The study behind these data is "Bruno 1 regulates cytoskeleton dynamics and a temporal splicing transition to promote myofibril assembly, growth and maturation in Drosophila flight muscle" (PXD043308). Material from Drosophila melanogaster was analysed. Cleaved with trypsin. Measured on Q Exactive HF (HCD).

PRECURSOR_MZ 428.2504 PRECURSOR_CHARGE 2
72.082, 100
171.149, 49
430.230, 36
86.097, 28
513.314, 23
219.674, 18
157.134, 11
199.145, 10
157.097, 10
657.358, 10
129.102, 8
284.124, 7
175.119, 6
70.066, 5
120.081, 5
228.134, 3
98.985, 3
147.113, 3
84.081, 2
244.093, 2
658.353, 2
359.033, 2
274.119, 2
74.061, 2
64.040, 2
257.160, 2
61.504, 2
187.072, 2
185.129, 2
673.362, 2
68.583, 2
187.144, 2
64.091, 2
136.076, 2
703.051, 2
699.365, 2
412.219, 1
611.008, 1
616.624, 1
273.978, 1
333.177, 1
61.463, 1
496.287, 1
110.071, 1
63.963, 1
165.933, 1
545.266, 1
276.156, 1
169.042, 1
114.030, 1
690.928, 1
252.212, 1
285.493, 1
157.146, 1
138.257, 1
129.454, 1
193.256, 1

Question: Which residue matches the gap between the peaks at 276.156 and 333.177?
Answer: Delta = 57.021; match: glycine (G) (residue mass 57.021).

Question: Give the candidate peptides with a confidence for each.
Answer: VVLNPGEK 98%

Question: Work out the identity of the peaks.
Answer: 70.066 imm P; 72.082 imm V; 84.081 imm K-NH3; 86.097 imm L/I; 129.102 y1-H2O; 147.113 y1; 171.149 a2; 187.072 internal GE; 199.145 b2; 228.134 internal LN; 276.156 y2; 284.124 internal PGE; 333.177 y3; 412.219 y4-H2O; 430.230 y4; 657.358 y6

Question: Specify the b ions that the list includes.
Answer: b2.